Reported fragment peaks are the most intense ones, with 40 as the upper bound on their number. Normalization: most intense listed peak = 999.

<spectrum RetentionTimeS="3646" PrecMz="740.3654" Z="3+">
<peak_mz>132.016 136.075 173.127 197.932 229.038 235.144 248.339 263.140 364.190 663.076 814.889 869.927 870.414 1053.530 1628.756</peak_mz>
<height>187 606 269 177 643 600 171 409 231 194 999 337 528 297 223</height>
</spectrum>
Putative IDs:
  YVTVQPYTSQSKDEIGFEK (60%)
  something unlisted (40%)
Measured neutral mass: 2218.074 Da
Peak identities: 136.075 Y immonium | 235.144 a2 | 263.140 b2 | 364.190 b3 | 814.889 y14++ | 869.927 y15-H2O++ | 870.414 b15++ | 1628.756 y14

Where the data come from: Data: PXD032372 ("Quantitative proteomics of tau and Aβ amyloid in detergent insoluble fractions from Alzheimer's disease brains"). Organism(s): Homo sapiens. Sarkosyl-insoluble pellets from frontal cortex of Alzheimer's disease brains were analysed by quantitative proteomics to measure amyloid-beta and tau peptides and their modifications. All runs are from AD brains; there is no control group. The sample: material: frontal cortex; clinical group: Alzheimer's disease. Protein digestion was performed with trypsin. Fragment spectra were generated by HCD and measured on Orbitrap Eclipse.